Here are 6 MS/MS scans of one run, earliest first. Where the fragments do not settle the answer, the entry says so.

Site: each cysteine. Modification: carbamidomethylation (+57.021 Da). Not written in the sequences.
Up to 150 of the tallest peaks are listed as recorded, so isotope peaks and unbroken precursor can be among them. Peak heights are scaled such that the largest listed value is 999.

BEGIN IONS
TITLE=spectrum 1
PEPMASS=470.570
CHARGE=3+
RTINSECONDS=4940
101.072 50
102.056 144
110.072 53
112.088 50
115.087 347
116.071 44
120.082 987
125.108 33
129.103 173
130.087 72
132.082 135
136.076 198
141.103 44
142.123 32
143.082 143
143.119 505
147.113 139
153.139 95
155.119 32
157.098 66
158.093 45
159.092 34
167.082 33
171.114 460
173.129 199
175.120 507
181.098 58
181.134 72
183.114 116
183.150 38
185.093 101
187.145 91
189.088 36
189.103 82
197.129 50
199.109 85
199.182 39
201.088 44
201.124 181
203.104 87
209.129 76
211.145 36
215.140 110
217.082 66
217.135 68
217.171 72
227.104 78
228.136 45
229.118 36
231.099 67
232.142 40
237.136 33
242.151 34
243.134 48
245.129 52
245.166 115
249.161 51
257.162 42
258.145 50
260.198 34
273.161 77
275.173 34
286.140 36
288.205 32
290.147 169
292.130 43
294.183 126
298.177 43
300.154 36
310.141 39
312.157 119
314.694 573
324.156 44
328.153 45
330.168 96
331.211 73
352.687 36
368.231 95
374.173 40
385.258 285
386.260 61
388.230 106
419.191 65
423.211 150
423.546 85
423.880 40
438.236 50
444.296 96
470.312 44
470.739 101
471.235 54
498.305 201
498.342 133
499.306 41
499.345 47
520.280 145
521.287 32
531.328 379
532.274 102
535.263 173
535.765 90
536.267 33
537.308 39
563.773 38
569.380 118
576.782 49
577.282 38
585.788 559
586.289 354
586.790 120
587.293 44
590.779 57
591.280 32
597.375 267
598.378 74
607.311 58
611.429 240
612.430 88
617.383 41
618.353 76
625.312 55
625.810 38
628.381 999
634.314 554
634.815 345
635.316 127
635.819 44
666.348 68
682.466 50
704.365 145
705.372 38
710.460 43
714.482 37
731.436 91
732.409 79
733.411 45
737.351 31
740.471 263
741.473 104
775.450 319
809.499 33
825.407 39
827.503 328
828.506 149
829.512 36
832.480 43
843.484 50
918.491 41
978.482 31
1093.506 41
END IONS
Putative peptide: AAPTEVSSILEDR with a sodium ion in place of a proton (+21.982 Da); the site is not settled
Confidence in the match: high, 90%
Observed mass: 1408.688 Da
Peak assignments: 585.788: y10++; 634.314: y11++; 175.120: y1; 586.289: y10++ isotope; 115.087: a2; 634.815: y11++ isotope; 535.263: y9++; 290.147: y2; 423.211: y11+++; 102.056: imm E; 143.082: b2; 635.316: y11++ 2nd isotope; 586.790: y10++ 2nd isotope; 532.274: y4; 535.765: y9++ isotope; 423.546: y11+++ isotope; 419.191: y3; 625.312: y11-H2O++; 112.088: imm R-NH3; 576.782: y10-H2O++; 158.093: y1-NH3; 635.819: y11++ 3rd isotope; 587.293: y10++ 3rd isotope; 918.491: y8; 423.880: y11+++ 2nd isotope; 577.282: y10-H2O++ isotope; 625.810: y11-H2O++ isotope; 536.267: y9++ 2nd isotope

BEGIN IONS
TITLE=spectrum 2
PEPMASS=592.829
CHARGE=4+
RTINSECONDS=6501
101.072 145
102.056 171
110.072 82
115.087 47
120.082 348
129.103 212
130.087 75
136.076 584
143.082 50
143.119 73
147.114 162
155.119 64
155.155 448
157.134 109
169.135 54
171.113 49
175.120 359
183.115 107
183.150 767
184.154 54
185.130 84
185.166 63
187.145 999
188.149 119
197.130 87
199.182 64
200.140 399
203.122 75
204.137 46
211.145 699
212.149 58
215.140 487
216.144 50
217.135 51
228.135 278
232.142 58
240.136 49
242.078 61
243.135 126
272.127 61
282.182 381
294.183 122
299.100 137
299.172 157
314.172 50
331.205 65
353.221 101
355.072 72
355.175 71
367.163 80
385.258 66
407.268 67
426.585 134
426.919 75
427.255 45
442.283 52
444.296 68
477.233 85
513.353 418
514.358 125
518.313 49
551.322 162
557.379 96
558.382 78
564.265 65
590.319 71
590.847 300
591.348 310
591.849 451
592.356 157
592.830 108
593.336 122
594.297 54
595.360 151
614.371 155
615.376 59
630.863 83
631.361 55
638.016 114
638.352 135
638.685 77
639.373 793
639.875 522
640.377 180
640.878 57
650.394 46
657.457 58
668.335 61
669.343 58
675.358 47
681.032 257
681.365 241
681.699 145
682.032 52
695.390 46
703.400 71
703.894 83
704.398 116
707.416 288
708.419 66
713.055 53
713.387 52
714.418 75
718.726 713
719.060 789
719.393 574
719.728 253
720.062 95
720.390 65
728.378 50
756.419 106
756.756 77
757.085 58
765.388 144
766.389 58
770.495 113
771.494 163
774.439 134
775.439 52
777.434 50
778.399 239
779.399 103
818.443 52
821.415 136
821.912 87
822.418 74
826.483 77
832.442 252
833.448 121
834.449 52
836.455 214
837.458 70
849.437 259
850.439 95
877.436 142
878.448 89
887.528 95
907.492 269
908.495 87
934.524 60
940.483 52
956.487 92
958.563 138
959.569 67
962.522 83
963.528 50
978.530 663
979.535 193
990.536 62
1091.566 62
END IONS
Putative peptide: TLLEAIDAIEPPTRPTDKPLR + a sodium ion in place of a proton (+21.982 Da) (site open)
Confidence in the match: high, 90%
Observed mass: 2367.287 Da
Peak assignments: 187.145: a2; 639.373: y11++; 719.060: y19+++ isotope; 718.726: y19+++; 719.393: y19+++ 2nd isotope; 639.875: y11++ isotope; 215.140: b2; 591.849: y10++ 2nd isotope; 513.353: y4; 175.120: y1; 591.348: y10++ isotope; 590.847: y10++; 849.437: b8; 681.032: y18+++; 719.728: y19+++ 3rd isotope; 681.365: y18+++ isotope; 778.399: b7; 640.377: y11++ 2nd isotope; 102.056: imm E; 592.356: y10++ 3rd isotope; 681.699: y18+++ 2nd isotope; 426.585: y11+++; 514.358: y4 isotope; 188.149: a2 isotope; 704.398: y12++ isotope; 592.830: precursor++++; 756.419: y20+++; 779.399: b7 isotope; 850.439: b8 isotope; 197.130: b2-H2O; 630.863: y11-NH3++; 703.894: y12++; 962.522: b9; 756.756: y20+++ isotope; 826.483: y7; 426.919: y11+++ isotope; 385.258: y3; 1091.566: b10; 668.335: int. PTRPTD; 934.524: a9; 757.085: y20+++ 2nd isotope; 640.878: y11++ 3rd isotope; 631.361: y11-NH3++ isotope; 682.032: y18+++ 3rd isotope; 314.172: int. AIE; 216.144: b2 isotope; 963.528: b9 isotope; 427.255: y11+++ 2nd isotope

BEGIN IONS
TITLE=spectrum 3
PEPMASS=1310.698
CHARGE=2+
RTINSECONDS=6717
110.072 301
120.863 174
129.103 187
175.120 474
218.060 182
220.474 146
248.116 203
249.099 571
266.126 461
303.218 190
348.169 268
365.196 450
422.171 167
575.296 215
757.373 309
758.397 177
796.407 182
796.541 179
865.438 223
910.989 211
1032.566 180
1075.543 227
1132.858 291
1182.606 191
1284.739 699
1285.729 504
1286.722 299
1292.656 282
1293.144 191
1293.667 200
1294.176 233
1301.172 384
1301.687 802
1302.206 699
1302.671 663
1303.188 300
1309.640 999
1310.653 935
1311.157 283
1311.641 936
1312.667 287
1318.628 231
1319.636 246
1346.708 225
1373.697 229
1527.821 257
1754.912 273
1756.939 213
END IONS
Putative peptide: QHVLNCLVQNEPGVLSGVSGTLAAR at M+1
Confidence in the match: high, 90%
Molecular formula: C111H187N35O36S; Observed mass: 2619.381 Da (M+1 peak)
Peak assignments: 1301.687: precursor-NH3++; 1284.739: y14; 249.099: b2-NH3; 175.120: y1; 266.126: b2; 365.196: b3; 110.072: imm H; 348.169: b3-NH3; 1527.821: y16; 1319.636: b11-NH3 isotope; 1318.628: b11-NH3; 1075.543: b9-NH3; 865.438: b7; 575.296: b5-NH3; 248.116: b2-H2O

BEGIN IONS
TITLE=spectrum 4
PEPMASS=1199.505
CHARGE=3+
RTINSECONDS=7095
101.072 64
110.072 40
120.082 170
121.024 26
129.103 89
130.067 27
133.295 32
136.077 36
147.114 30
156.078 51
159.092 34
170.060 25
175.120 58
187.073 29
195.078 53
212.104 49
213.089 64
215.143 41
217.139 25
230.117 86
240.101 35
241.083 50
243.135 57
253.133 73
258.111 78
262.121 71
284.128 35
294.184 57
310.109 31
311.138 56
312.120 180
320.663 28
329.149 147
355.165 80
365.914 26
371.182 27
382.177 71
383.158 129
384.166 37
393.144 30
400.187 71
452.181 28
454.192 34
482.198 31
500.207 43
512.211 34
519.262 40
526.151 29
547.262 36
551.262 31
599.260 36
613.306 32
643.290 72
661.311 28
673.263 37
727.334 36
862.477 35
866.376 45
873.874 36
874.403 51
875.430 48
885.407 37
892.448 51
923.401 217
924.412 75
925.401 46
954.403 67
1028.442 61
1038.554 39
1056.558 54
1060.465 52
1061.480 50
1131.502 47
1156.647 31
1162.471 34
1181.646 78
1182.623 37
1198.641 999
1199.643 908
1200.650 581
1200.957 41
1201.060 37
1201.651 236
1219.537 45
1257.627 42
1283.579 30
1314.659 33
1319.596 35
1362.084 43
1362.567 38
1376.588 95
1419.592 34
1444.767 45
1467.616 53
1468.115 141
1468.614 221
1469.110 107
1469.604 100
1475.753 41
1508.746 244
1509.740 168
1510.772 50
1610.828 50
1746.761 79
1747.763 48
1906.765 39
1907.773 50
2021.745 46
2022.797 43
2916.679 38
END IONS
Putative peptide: QEAAFNPDTGEIN(deam)WDCPCLGGMAHGPCGEEFK at M+1
Confidence in the match: low, 50%
Not ruled out: QEAAFNPDTGEINWDCPCLGGMAHGPCGEEFK at M+2 - very low, 35%
A deamidated peptide is hard to tell from a heavier isotope of the unmodified one.
Observed mass: 3595.493 Da (M+1 peak)
Peak assignments (top candidate): 1468.614: y26++ isotope; 923.401: y8; 312.120: b3-NH3; 120.082: imm F; 329.149: b3; 1468.115: y26++; 383.158: b4-NH3; 1469.110: y26++ 2nd isotope; 1469.604: y26++ 3rd isotope; 1376.588: y13; 129.103: y1-H2O; 230.117: a2; 1746.761: y16; 258.111: b2; 924.412: y8 isotope; 643.290: b6-H2O; 400.187: b4; 382.177: b4-H2O; 262.121: int. FN; 101.072: a1; 213.089: int. PD; 243.135: int. EI; 294.184: y2; 311.138: b3-H2O; 1060.465: y9; 1907.773: y17 isotope; 241.083: b2-NH3; 212.104: int. NP; 1747.763: y16 isotope; 1131.502: y10; 866.376: y7; 500.207: int. PDTGE; 1362.084: y24++; 215.143: int. EI-CO; 110.072: imm H; 519.262: a5; 1906.765: y17; 547.262: b5; 873.874: y16++; 240.101: b2-H2O; 1419.592: y25++; 159.092: imm W; 147.114: y1; 187.073: int. GE; 661.311: b6

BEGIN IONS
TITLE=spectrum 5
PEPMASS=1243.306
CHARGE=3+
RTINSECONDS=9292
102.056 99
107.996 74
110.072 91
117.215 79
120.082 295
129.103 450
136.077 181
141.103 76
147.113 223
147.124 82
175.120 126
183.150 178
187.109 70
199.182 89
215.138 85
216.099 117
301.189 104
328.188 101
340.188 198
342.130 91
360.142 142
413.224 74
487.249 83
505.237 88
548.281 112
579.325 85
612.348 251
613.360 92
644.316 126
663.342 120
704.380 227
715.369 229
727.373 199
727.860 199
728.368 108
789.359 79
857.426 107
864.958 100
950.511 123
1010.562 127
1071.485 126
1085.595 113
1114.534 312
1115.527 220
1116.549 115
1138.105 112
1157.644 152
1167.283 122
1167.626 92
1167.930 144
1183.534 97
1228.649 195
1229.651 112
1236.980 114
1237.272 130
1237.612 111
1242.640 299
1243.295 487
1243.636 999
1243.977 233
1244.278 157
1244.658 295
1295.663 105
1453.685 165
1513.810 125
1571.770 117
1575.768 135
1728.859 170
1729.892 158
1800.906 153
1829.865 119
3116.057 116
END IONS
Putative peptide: LDAGMRPGSTQPLEFLDVAGGTGDIAFGLLDHAEKK at M+1
Confidence in the match: high, 90%
Molecular formula: C164H260N44O53S; Observed mass: 3726.896 Da (M+1 peak)
Peak assignments: 129.103: y1-H2O; 1114.534: b11; 120.082: imm F; 612.348: y5; 715.369: int. PLEFLD; 147.113: y1; 727.373: y6; 340.188: int. PLE; 1228.649: y11; 1728.859: y17; 1453.685: b14; 1157.644: y10; 1237.272: precursor-NH3+++; 1010.562: y9; 644.316: b6; 1513.810: y14; 216.099: int. GGT; 1236.980: precursor-H2O+++; 1229.651: y11 isotope; 1237.612: precursor-NH3+++ isotope; 857.426: b16++; 328.188: int. LDV; 864.958: y17++; 102.056: imm E; 110.072: imm H; 579.325: y10++

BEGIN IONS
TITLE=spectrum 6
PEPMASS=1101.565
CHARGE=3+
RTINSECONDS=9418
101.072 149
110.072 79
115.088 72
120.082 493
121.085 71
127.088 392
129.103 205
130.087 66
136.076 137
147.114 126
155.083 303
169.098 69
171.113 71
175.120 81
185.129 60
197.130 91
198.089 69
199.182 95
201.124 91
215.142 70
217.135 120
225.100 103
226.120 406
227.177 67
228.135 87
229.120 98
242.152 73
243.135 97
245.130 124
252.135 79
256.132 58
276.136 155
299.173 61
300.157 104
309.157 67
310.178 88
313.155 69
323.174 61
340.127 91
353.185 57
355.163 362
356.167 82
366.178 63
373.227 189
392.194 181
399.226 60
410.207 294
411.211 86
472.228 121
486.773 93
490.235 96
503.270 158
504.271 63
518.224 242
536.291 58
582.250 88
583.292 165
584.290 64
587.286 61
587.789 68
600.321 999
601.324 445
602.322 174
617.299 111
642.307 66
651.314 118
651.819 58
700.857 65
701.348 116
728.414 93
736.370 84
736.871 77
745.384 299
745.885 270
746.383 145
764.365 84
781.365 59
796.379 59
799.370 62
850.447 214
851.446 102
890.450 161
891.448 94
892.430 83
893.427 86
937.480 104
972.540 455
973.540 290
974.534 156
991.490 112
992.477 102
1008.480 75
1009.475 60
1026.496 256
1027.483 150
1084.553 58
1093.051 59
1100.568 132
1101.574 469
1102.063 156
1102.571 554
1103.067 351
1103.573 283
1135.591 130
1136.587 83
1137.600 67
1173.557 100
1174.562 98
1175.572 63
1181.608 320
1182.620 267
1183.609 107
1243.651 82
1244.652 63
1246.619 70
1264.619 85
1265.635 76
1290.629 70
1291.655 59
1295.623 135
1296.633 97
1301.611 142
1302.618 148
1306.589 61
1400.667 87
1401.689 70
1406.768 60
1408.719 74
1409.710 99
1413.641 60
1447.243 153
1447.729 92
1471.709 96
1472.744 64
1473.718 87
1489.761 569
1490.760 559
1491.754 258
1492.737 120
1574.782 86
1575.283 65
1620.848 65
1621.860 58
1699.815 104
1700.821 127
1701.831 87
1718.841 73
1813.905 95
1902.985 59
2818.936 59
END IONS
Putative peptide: GPPGTPYEGGLFQVAIDIPQEYPFKPPQMK at M+1
Confidence in the match: high, 85%
Not ruled out: anything else - very low, 15%
Molecular formula: C155H229N35O43S; Observed mass: 3301.673 Da (M+1 peak)
Peak assignments: 600.321: y5; 1489.761: y12; 1490.760: y12 isotope; 120.082: imm F; 972.540: y8; 601.324: y5 isotope; 226.120: int. PQ; 127.088: a2; 355.163: int. PQE; 155.083: b2; 745.384: y12++; 410.207: b5; 973.540: y8 isotope; 745.885: y12++ isotope; 1491.754: y12 2nd isotope; 1026.496: b11; 518.224: int. PQEY; 850.447: y14-H2O++; 129.103: y1-H2O; 373.227: int. PFK; 392.194: b5-H2O; 602.322: y5 2nd isotope; 583.292: y5-NH3; 503.270: y4; 276.136: int. FQ; 101.072: imm Q; 1302.618: b13 isotope; 746.383: y12++ 2nd isotope; 1301.611: b13; 136.076: imm Y; 1135.591: y9; 1700.821: y14-NH3; 147.114: y1; 245.130: int. PF; 217.135: int. PF-CO; 617.299: int. PYEGGL; 300.157: int. AID; 1699.815: b17; 1173.557: b12; 229.120: int. ID; 1174.562: b12 isotope; 1471.709: b15; 1813.905: y15-NH3; 728.414: y6; 486.773: y8++; 201.124: int. ID-CO; 1701.831: y14-NH3 isotope; 228.135: int. QV; 1400.667: b14; 411.211: b5 isotope; 736.370: y12-H2O++; 1136.587: y9 isotope; 1243.651: y22-NH3++; 356.167: int. PQE isotope; 252.135: b3; 736.871: y12-H2O++ isotope; 1008.480: b11-H2O; 171.113: int. GL; 121.085: imm F isotope; 1246.619: y10-H2O; 1137.600: y9 2nd isotope; 309.157: b4; 130.087: y1-NH3; 584.290: y5-NH3 isotope; 1472.744: y12-NH3; 504.271: y4 isotope; 1175.572: b12 2nd isotope; 799.370: b8; 299.173: int. QVA; 323.174: int. PPQ; 1009.475: b11-H2O isotope; 185.129: int. AI; 399.226: int. VAID; 781.365: b8-H2O; 536.291: int. YPFK; 256.132: int. PGT; 353.185: int. PPGT

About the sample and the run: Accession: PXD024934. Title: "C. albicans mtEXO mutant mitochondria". organism=Candida albicans. The sample: material: isolated mitochondria; extract: FASP trypsin digest. Proteolysis: trypsin. Peptides were fragmented with HCD and the spectra were recorded on LTQ Orbitrap Elite.